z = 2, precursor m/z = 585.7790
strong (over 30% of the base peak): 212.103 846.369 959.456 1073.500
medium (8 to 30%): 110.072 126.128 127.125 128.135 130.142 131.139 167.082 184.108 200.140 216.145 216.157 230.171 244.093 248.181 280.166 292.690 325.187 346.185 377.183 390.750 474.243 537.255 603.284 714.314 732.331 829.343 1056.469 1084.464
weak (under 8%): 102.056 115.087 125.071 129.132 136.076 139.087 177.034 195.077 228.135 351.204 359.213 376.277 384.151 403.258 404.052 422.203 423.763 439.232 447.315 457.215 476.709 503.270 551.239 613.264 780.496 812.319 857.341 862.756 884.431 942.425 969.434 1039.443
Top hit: PNLNEEQRNG
Reliability: near certain, 99%
Modifications: none; Formula: C46H75N17O19; Backbone bonds with an ion: 7 of 9; From protein: Immunoglobulin G-binding protein A (spa, P38507); Observed mass: 1169.543 Da
Matched peaks:
y3: 346.19
y4: 474.24
y5: 603.28
y6: 732.33
y7: 846.37
y8: 959.46
y9: 1073.50
y9++: 537.26
b2: 212.10
b3: 325.19
b4: 439.23
y4-NH3: 457.22
y6-H2O: 714.31
y7-NH3: 829.34
y8-NH3: 942.43
y9-NH3: 1056.47
b2-NH3: 195.08
b4-NH3: 422.20
a2: 184.11
NL-CO internal: 200.14
NL internal: 228.14
NE internal: 244.09
Imm-E: 102.06

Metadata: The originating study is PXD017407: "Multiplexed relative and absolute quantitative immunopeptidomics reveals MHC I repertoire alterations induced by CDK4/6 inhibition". Species sampled: Homo sapiens. Sample details: strain: SK-MEL-28; material: cultured cells; extract: MHC class I immunoprecipitated peptides. The spectra come from peptides that were not subjected to protease digestion. Fragmentation was carried out by HCD, with Q Exactive HF as the instrument.